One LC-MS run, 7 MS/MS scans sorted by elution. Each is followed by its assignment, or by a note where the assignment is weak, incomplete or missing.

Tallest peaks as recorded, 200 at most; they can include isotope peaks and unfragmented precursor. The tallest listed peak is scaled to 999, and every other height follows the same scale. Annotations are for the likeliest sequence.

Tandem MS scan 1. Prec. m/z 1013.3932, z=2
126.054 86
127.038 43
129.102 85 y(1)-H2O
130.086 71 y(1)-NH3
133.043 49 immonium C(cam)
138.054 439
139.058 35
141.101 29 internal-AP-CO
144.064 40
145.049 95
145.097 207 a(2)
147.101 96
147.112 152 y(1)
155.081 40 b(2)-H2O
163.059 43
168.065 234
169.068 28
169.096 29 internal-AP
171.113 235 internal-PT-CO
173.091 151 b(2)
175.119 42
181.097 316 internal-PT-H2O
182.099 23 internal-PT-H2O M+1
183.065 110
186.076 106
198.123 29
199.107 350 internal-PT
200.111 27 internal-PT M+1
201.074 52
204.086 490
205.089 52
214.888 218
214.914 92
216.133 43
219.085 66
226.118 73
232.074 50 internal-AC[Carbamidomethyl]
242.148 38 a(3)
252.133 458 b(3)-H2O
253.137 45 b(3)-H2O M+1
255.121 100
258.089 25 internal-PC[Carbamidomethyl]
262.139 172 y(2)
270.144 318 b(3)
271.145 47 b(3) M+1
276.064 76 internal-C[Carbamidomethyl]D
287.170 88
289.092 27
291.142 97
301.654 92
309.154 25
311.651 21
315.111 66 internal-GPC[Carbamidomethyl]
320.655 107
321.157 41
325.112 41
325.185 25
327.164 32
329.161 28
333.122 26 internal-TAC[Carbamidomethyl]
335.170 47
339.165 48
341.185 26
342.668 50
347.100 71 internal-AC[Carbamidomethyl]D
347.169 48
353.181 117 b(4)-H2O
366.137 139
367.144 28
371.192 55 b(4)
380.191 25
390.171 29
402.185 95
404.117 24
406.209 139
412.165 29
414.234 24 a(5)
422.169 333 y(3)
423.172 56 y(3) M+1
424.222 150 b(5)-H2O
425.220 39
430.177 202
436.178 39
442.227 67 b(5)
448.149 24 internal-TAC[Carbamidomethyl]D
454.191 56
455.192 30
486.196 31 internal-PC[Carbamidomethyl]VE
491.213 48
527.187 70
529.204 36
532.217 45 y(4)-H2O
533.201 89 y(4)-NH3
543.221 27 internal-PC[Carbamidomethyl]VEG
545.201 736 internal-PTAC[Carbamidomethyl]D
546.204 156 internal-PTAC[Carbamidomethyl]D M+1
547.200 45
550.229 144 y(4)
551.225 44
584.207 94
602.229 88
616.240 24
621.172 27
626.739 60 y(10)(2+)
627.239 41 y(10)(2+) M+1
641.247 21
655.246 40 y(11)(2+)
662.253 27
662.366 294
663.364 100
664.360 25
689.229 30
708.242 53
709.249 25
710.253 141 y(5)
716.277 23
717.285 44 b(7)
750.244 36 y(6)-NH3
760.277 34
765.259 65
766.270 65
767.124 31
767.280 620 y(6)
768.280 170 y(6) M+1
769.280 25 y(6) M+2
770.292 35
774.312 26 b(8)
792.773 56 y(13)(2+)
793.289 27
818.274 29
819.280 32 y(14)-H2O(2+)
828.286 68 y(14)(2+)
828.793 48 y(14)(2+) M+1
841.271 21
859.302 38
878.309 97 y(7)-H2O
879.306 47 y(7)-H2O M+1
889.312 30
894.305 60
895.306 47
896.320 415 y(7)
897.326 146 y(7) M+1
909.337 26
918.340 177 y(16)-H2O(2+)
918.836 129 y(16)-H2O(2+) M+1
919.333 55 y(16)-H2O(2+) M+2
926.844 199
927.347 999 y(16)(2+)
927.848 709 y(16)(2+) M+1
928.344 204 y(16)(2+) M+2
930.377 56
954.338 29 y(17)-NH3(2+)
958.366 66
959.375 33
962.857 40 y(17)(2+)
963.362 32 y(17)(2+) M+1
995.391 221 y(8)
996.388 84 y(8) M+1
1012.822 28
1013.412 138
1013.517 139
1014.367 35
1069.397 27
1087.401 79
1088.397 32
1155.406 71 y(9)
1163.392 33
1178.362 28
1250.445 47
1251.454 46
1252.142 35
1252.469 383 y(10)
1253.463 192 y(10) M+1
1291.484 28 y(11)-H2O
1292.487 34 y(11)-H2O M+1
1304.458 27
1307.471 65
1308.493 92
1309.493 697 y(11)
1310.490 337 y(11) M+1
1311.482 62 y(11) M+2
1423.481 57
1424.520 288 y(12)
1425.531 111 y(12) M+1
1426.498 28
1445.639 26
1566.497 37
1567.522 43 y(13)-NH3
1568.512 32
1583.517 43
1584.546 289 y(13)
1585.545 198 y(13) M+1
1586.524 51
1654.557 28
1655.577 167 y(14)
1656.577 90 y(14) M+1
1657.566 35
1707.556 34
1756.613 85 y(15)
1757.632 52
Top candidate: TAPTAC[Carbamidomethyl]DGPC[Carbamidomethyl]VEGC[Carbamidomethyl]QC[Carbamidomethyl]DK
Certainty: 0.99
Lower-ranked matches: n/a
Modifications: carbamidomethylation on C6, carbamidomethylation on C10, carbamidomethylation on C14 and carbamidomethylation on C16 | Monoisotopic mass: 2024.7696 Da | Intensity explained: 63% | From protein: Mucin-2 (Fcgbpl1, E9PVG8) | Protein positions: 1553-1570 | Protein's organism: Mus musculus

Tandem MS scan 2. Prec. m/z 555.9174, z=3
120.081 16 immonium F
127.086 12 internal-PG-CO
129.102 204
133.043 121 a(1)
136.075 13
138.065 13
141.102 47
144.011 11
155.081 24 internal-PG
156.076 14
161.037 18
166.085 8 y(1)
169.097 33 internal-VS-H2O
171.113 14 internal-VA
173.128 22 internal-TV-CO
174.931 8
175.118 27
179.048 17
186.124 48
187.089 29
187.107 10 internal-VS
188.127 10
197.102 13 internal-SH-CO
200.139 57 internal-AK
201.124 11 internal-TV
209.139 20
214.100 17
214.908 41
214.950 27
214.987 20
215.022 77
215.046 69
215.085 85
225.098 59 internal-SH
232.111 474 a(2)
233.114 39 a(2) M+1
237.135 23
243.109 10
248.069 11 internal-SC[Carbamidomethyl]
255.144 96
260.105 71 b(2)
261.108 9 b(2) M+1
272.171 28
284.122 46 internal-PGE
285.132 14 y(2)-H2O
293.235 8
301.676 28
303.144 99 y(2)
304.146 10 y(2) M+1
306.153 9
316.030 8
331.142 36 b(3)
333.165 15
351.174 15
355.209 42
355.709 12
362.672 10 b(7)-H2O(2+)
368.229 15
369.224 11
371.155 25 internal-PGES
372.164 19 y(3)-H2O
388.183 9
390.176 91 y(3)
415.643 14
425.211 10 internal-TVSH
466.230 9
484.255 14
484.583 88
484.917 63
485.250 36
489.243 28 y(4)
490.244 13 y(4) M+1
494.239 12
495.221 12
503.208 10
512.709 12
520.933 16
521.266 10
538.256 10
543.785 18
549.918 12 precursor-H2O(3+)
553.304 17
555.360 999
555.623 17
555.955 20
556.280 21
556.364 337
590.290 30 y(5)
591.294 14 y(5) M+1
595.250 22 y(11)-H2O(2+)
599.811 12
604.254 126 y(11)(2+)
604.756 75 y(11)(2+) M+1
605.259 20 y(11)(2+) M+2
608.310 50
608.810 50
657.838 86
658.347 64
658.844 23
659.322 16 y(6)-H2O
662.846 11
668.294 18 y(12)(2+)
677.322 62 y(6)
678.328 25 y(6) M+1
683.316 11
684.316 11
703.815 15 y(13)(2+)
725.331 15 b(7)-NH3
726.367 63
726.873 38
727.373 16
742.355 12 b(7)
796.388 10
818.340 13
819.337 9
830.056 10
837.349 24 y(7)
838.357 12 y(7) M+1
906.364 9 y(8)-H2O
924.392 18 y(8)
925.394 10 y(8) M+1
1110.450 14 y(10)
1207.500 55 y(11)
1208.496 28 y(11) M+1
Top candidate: C[Carbamidomethyl]VAKPGESC[Carbamidomethyl]STVSHF
Certainty: 0.99
Lower-ranked matches: n/a
Modifications: carbamidomethylation on C1 and carbamidomethylation on C9 | Monoisotopic mass: 1664.7287 Da | Intensity explained: 38% | From protein: Prostate and testis expressed protein 4 (Pate4, Q09098) | Protein positions: 44-58 | Protein's organism: Mus musculus

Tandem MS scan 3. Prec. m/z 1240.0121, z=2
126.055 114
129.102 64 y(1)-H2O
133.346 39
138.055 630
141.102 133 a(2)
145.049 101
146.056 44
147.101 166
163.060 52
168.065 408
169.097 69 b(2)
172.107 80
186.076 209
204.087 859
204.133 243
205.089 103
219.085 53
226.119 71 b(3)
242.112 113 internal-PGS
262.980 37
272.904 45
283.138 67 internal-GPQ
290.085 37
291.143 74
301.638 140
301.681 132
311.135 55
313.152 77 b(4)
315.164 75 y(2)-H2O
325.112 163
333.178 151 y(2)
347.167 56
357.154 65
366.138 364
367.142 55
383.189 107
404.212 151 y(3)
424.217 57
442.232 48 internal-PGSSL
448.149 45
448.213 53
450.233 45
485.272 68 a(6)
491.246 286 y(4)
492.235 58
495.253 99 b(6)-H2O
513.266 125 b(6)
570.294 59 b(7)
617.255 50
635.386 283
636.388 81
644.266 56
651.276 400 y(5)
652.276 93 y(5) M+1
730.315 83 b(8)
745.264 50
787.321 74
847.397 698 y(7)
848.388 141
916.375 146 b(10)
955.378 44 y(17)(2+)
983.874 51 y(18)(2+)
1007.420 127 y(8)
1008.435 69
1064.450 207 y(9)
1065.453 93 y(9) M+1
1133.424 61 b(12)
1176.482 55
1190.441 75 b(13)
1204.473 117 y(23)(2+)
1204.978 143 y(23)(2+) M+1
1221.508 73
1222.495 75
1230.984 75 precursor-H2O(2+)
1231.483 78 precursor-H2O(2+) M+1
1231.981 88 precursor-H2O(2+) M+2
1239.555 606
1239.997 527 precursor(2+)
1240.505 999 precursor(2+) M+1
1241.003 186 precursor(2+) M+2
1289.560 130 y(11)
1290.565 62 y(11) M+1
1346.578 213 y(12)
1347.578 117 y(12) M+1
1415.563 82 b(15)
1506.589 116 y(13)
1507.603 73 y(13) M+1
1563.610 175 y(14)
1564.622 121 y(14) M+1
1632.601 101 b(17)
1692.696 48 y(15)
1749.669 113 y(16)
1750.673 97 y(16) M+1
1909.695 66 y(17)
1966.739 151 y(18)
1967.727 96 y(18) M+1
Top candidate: APGSSLGC[Carbamidomethyl]GEGC[Carbamidomethyl]GPQGC[Carbamidomethyl]PVC[Carbamidomethyl]SAE[Carbamidomethyl]K
Certainty: 0.60
Lower-ranked matches: APGSSLGC[Carbamidomethyl]GEGC[Carbamidomethyl]GPQGC[Carbamidomethyl]PVC[Carbamidomethyl]SAEK[Carbamidomethyl], 0.15; something else, 0.25
These differ only in where the modification sits.

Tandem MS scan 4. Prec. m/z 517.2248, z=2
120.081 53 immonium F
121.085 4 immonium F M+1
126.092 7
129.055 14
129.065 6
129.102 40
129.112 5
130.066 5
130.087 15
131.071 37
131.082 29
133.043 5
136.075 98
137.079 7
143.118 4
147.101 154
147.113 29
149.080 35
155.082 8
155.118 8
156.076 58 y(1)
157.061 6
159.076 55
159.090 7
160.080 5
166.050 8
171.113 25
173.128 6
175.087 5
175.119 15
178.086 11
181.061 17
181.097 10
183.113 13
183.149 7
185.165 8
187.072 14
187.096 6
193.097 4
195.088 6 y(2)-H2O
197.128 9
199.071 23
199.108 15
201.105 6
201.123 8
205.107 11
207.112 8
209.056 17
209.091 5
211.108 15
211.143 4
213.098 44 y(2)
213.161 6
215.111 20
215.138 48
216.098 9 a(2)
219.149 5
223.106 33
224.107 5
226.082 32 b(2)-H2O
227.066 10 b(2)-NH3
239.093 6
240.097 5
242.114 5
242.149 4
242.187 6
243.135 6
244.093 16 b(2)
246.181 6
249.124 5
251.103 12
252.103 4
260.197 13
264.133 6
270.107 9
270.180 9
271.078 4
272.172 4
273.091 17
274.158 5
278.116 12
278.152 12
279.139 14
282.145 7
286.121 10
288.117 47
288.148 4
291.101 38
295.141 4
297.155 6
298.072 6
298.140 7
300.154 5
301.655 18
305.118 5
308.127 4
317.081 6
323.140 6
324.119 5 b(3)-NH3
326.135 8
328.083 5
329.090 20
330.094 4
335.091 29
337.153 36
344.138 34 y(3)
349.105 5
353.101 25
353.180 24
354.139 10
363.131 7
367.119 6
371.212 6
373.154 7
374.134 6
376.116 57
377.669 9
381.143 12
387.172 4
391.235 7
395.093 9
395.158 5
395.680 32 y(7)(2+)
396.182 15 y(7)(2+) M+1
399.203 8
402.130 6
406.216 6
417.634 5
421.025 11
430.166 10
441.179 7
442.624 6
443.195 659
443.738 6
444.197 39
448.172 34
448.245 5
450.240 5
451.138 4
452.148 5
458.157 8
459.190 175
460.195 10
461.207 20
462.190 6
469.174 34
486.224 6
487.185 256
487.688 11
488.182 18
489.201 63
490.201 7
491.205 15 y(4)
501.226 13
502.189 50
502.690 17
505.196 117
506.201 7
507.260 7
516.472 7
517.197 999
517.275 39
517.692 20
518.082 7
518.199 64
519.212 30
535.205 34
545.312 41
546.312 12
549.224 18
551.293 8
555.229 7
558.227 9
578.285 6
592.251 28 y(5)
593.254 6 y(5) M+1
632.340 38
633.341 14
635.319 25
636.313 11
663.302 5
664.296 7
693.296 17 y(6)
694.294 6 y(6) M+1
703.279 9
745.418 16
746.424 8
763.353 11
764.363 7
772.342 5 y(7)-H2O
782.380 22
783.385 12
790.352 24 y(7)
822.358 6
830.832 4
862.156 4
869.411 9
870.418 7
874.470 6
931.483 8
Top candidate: ENPTTFMGH
Certainty: 0.90
Lower-ranked matches: n/a
Modifications: none | Monoisotopic mass: 1032.4335 Da | Intensity explained: 8% | From protein: Albumin (Alb, P07724) | Protein positions: 153-161 | Protein's organism: Mus musculus

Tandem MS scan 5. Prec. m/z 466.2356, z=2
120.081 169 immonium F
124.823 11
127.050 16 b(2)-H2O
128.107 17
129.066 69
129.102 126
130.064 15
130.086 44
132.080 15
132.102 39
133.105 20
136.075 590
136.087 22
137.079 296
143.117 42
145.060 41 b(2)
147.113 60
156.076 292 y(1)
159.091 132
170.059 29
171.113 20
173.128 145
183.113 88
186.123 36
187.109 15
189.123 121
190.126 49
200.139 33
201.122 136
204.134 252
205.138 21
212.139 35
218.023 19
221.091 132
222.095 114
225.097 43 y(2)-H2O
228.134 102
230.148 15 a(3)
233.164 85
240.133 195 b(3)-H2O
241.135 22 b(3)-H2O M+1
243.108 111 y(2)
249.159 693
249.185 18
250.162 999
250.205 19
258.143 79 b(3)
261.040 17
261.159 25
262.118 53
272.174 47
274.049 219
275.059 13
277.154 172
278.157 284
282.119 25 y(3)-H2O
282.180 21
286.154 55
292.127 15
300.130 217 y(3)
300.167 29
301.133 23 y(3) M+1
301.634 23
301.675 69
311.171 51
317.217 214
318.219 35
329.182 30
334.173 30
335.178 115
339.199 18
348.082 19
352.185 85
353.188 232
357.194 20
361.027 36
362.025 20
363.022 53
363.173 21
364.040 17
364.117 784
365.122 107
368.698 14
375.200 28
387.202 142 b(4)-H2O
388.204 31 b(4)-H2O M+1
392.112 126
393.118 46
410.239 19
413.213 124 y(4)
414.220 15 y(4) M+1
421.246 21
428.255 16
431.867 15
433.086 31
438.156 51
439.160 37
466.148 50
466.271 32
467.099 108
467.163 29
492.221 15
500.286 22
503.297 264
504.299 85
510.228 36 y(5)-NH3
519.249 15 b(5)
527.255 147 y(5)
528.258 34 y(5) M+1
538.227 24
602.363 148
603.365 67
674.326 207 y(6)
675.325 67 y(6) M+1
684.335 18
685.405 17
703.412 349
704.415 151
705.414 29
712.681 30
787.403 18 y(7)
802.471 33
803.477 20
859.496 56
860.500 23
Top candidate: GSIFNLGSH
Certainty: 0.99
Lower-ranked matches: n/a
Modifications: none | Monoisotopic mass: 930.4559 Da | Intensity explained: 18% | From protein: Pregnancy zone protein (Pzp, Q61838) | Protein positions: 502-510 | Protein's organism: Mus musculus

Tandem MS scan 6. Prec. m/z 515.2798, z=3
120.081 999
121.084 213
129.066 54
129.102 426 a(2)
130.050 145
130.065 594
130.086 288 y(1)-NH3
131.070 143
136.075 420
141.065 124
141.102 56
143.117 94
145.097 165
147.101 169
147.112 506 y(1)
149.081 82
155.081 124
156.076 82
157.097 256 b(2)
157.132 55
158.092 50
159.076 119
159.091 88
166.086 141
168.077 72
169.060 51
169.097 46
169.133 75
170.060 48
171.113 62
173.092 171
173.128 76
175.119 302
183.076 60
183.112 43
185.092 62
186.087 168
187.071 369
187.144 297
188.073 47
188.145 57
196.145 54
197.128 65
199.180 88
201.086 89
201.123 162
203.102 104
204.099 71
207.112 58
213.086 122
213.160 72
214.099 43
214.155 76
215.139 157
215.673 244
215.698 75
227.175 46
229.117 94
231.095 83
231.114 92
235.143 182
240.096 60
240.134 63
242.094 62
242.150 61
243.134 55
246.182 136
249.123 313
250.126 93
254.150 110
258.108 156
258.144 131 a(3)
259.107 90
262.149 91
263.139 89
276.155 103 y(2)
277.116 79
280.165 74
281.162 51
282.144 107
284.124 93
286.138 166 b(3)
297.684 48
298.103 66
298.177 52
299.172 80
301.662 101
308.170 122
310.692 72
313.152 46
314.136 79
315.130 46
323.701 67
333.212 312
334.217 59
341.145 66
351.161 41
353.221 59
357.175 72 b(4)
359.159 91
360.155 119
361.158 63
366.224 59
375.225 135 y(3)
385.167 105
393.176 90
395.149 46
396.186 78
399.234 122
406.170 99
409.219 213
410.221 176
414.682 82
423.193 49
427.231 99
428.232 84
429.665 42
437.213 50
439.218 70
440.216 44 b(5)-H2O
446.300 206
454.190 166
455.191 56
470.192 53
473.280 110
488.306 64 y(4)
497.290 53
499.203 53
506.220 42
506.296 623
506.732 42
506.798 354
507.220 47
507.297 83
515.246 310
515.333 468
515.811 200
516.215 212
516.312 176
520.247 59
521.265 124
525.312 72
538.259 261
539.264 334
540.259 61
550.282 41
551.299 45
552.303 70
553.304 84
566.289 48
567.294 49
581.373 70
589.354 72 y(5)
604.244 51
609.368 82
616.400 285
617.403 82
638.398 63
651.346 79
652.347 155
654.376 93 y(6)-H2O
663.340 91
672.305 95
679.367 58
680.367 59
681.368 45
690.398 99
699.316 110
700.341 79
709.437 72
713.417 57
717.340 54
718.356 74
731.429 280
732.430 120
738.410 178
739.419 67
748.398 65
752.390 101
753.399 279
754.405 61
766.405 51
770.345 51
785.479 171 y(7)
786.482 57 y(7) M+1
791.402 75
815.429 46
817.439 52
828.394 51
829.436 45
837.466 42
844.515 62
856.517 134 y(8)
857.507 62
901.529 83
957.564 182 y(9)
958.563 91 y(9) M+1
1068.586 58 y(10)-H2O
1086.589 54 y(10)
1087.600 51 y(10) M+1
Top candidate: VGEATETALT[Dehydrated]TLVEK
Certainty: 0.40
Lower-ranked matches: VGEATETALTT[Dehydrated]LVEK, 0.40; something else, 0.20
These differ only in where the modification sits.
From protein: Sarcoplasmic/endoplasmic reticulum calcium ATPase 1 (Atp2a1, Q8R429) | Protein positions: 437-451 | Protein's organism: Mus musculus

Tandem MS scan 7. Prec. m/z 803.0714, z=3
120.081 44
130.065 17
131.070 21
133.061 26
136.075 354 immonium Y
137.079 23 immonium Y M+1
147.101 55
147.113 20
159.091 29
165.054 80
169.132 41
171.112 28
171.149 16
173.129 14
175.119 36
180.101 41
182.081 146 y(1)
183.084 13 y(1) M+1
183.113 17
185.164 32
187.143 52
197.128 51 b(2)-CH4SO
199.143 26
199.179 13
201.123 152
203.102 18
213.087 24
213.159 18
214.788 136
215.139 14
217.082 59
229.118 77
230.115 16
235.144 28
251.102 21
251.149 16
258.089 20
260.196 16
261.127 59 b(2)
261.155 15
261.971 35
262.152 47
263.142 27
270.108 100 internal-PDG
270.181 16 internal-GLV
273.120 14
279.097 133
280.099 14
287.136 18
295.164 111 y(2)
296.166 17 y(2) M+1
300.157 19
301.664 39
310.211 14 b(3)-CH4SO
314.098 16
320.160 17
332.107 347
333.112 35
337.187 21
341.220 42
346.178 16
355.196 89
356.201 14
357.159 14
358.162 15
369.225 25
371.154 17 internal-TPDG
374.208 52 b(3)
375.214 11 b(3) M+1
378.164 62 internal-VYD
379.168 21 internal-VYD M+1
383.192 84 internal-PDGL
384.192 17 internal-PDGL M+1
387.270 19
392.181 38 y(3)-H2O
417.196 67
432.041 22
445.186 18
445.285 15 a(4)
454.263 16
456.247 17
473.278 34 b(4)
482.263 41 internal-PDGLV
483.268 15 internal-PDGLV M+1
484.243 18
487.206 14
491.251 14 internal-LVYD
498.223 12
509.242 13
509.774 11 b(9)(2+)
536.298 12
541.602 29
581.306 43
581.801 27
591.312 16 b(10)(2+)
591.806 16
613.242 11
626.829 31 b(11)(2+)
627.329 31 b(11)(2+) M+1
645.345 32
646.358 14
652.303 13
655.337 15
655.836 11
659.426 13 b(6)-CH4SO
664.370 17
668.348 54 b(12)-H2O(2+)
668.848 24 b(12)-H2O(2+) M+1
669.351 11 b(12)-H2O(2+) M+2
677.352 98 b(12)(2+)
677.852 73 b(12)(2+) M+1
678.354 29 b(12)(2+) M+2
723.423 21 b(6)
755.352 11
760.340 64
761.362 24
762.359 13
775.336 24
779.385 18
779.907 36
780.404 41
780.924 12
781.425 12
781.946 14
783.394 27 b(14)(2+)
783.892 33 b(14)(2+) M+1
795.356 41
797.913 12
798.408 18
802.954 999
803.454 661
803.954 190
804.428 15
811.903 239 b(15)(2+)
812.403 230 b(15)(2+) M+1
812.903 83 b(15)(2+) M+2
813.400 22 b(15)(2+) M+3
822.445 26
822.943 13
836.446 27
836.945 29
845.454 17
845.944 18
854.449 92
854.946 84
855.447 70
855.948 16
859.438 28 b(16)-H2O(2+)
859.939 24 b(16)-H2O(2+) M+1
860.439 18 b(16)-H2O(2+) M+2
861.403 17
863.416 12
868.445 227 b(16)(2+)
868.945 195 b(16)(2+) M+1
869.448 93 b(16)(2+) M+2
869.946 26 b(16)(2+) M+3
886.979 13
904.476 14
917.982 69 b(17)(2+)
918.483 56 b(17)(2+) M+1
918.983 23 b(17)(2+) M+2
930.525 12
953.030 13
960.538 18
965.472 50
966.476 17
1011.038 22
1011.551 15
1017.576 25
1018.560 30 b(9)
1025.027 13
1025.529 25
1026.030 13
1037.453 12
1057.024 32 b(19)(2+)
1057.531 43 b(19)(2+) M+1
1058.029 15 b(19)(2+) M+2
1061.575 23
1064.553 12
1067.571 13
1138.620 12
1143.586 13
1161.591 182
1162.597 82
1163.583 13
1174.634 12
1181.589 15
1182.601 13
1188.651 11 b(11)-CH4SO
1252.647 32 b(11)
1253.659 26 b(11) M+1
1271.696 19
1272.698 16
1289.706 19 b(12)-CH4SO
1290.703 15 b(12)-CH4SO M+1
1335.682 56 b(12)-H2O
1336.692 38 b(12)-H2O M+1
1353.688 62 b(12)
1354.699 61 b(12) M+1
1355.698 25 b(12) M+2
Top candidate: LM[Oxidation]LVLHGTHYATPDGLVYDLY
Certainty: 0.99
Lower-ranked matches: n/a
Modifications: oxidation on M2 | Monoisotopic mass: 2406.1930 Da | Intensity explained: 37% | From protein: Mucin-2 (Fcgbpl1, E9PVG8) | Protein positions: 2031-2051 | Protein's organism: Mus musculus

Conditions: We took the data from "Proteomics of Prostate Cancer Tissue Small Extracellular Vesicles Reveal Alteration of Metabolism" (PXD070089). The sample was taken from Mus musculus. sEVs isolated by ultracentrifugation with an iodixanol cushion; urea lysis, reduction and alkylation, acetone precipitation, trypsin digestion, C18 desalting; label-free LC-MS/MS on a Q Exactive HF. The proteins were cleaved with trypsin. Instrument: Q Exactive HF; fragmentation: HCD.